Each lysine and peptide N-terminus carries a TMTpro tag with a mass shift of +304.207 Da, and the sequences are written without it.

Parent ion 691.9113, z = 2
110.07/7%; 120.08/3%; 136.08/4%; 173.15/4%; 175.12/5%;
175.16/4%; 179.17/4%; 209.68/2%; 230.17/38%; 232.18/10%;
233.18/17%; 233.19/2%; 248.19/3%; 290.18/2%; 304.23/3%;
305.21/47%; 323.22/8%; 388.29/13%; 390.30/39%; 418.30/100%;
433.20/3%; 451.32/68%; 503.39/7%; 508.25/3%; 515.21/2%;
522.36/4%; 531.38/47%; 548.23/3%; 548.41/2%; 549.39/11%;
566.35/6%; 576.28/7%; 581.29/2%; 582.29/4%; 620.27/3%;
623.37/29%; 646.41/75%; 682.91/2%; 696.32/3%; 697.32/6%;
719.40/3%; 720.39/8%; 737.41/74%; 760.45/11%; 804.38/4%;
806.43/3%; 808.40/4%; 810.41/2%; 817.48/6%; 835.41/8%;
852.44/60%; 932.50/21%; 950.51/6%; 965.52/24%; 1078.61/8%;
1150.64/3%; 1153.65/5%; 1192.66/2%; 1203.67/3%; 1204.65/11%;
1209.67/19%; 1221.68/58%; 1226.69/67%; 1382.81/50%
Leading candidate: LLN[Deamidated]NGDK (confidence 0.99)
Calculated monoisotopic mass: 1381.8062 Da
Mass error: +1.3 ppm
Intensity explained: 64%
Cleavages seen: 6 of 6
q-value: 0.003
Protein match: NADH dehydrogenase [ubiquinone] iron-sulfur protein 8, mitochondrial (NDUFS8, O00217)
Organism: Homo sapiens
Labelled peaks: {"tag ion": 305.21, "a1": 390.30, "b1": 418.30, "y1": 451.32, "a2": 503.39, "b2": 531.38, "y2": 566.35, "y3": 623.37, "b3": 646.41, "precursor-H2O(2+)": 682.91, "y4-H2O": 719.40, "y4-NH3": 720.39, "y4": 737.41, "b4": 760.45, "b5": 817.48, "y5-NH3": 835.41, "y5": 852.44, "b6": 932.50, "y6": 965.52, "precursor": 1382.81}

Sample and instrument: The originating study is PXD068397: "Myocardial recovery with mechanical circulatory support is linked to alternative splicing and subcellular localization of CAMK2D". The sample under study is from Homo sapiens. The proteins were cleaved with trypsin. The spectra were recorded on Q Exactive HF-X. Fragment m/z values are singly charged equivalents where a charge could be assigned, and as recorded otherwise.